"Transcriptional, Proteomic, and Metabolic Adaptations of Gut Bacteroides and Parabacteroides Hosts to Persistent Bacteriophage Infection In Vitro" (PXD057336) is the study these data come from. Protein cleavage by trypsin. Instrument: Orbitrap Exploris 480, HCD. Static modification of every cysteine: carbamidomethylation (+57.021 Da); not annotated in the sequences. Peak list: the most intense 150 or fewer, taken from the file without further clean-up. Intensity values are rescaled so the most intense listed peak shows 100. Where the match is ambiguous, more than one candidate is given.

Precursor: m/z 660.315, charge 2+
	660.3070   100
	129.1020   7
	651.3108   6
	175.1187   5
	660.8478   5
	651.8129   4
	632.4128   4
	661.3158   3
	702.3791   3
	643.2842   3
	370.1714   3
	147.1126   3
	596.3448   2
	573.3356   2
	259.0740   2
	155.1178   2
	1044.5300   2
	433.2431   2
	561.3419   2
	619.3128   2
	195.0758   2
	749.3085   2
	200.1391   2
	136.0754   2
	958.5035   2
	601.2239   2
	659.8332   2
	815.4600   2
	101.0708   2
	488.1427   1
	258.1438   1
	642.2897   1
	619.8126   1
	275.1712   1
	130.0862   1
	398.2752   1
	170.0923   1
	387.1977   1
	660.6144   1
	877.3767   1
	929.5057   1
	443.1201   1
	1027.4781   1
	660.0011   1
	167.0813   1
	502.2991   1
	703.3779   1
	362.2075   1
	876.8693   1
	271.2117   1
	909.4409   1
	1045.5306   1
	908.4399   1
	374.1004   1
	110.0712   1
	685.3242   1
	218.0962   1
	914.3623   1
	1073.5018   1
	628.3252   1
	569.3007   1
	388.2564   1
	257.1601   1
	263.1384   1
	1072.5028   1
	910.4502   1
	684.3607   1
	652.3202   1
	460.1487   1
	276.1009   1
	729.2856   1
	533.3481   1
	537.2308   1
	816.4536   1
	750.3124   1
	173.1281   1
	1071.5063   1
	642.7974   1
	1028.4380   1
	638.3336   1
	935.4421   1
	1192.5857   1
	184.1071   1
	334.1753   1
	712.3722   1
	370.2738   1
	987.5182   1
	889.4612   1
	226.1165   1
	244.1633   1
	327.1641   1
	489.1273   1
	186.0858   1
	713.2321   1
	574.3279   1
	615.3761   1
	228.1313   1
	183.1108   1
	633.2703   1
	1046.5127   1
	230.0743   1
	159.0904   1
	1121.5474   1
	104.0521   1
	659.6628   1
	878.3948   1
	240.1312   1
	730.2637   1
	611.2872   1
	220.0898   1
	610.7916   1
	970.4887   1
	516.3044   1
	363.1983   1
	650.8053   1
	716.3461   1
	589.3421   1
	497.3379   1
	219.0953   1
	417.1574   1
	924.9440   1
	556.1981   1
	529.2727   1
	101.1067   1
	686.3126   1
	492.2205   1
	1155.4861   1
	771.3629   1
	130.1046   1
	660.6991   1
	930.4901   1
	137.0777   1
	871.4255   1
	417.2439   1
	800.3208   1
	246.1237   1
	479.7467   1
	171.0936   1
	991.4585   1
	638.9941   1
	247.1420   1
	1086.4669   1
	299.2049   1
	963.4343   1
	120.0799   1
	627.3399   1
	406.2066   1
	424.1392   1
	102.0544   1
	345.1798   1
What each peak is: y1 = 147.1126 | y2 = 275.1712 | y3 = 388.2564 | y4 = 502.2991 | y5 = 573.3356 | y6 = 702.3791 | y7 = 815.4600 | y8 = 929.5057 | y9 = 1044.5300 | b2 = 276.1009 | y1-H2O = 129.1020 | y1-NH3 = 130.0862 | y2-H2O = 257.1601 | y2-NH3 = 258.1438 | y6-H2O = 684.3607 | b2-NH3 = 259.0740 | b3-NH3 = 374.1004 | b4-NH3 = 488.1427 | b5-NH3 = 601.2239 | b6-H2O = 729.2856 | b6-NH3 = 730.2637 | b7-H2O = 800.3208 | b8-H2O = 914.3623 | b9-NH3 = 1028.4380 | a1 = 101.0708 | precursor-H2O^2 = 651.3108 | immonium K = 101.1067 | immonium E = 102.0544 | immonium M = 104.0521 | y1-H2O iso1 = 130.1046 | precursor-H2O^2 iso1 = 651.8129 | precursor-H2O^2 iso2 = 652.3202 | y6 iso1 = 703.3779 | y9 iso1 = 1045.5306
Rank 1: QM[Oxidation]DNLEANLQK - 0.99
Mods: oxidation on M2; Share of listed intensity explained: 21%; Cleavages seen: 9 of 10; Neutral mass: 1318.615 Da; Residues whose order the peaks leave open: Q1-M2